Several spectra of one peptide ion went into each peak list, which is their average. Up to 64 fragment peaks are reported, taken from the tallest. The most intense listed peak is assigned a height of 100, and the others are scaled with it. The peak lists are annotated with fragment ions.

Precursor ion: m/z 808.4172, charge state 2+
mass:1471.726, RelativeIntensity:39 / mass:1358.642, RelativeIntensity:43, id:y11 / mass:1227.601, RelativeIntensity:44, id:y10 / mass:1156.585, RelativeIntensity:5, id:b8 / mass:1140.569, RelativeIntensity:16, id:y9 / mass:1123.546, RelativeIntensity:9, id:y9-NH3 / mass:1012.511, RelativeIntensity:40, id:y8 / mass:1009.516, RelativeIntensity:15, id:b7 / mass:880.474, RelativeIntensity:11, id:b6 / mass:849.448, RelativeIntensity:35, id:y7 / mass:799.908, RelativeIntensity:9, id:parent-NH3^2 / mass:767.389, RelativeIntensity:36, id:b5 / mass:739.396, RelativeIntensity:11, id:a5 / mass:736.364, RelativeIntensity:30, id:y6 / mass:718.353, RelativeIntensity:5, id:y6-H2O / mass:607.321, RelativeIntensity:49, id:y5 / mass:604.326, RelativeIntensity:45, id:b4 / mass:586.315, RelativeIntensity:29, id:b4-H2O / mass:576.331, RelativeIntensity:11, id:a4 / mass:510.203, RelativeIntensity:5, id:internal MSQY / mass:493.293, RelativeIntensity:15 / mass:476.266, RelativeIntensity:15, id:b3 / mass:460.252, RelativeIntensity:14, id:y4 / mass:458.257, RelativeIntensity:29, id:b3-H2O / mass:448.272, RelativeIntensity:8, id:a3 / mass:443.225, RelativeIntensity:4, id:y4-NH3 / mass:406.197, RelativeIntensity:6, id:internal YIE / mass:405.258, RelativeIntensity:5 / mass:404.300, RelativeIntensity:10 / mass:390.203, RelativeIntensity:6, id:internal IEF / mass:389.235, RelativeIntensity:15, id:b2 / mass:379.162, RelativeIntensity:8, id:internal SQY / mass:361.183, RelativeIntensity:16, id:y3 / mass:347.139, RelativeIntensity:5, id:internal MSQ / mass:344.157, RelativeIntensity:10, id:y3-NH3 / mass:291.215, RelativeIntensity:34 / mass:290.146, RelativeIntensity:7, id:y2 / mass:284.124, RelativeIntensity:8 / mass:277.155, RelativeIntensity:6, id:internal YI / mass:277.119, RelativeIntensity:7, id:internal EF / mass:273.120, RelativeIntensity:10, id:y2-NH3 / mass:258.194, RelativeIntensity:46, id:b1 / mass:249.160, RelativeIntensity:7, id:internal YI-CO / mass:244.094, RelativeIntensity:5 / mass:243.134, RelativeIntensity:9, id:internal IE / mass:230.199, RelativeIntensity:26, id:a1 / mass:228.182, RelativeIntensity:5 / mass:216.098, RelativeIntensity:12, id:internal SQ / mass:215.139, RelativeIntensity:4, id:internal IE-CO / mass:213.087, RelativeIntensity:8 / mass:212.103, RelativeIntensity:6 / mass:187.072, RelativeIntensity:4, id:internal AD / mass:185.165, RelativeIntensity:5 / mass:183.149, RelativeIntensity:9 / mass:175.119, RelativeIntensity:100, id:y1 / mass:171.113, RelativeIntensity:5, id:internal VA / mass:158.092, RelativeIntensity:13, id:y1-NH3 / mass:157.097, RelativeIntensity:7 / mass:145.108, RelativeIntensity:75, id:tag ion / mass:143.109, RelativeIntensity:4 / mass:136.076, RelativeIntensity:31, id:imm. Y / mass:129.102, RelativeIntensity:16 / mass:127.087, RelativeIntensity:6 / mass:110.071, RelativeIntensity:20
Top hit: [+144.1021]-LMSQYIEFVADR
Reliability: high, 99%
PTMs: an iTRAQ 4-plex tag on the N-terminus | Formula: C70[13C]3H114N17[15N]O21S | Cleavages seen: 11 of 11 | Order not shown by the fragments: none

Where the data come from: Sampled organism(s): Plasmodium falciparum. The experiment used HCD for fragmentation.